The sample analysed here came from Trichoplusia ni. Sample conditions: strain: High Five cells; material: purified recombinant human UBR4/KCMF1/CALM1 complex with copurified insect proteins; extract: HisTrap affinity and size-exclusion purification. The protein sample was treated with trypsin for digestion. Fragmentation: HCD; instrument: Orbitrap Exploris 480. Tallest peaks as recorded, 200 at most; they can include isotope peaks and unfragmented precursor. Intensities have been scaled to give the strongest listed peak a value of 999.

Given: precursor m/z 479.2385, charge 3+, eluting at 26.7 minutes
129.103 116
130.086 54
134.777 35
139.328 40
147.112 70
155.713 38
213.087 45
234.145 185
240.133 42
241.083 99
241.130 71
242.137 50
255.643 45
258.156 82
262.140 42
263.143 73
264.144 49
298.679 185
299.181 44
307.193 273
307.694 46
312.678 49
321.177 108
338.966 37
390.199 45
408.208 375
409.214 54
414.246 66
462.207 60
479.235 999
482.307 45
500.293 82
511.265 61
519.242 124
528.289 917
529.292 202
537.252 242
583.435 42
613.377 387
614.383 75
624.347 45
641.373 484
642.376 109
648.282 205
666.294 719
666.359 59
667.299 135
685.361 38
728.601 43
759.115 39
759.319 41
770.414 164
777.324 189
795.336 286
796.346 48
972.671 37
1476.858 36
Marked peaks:
y1 +K 147.112
y2 +S 234.145
y3 +S 321.177
y4 +S 408.208
y5 +E 537.252
y6 +E 666.294
y7 +E 795.336
b2 +TR 258.156
b4 +VG 414.246
b5 +N 528.289
b6 +L 641.373
b7 +E 770.414
y1-H2O 129.103
y1-NH3 130.086
y4-H2O 390.199
y5-H2O 519.242
y6-H2O 648.282
y7-H2O 777.324
b2-NH3 241.130
b5-NH3 511.265
b5-H2O++ 255.643
b6-NH3 624.347
b6-NH3++ 312.678
a5 500.293
a6 613.377
p+++ 479.235
y4 M+1 409.214
b5 M+1 529.292
a6 M+1 614.383
b6 M+1 642.376
y6 M+1 667.299
y7 M+1 796.346
Likeliest peptide: TRVGNLEEESSSK - 99%
Modified residues: none
Molecular formula: C57H98N18O25
Precursor mass error: -1.0 ppm
Matched intensity: 82%
Bonds covered: 10 of 12
Protein match: SWI/SNF-related matrix-associated actin-dependent regulator of chromatin subfamily E member 1-like isoform X3 (LOC113500358, A0A7E5W8G2)
Residues: 223-235
Measured neutral mass: 1434.694 Da
Order not fixed by the main ion series: T1-R2, V3-G4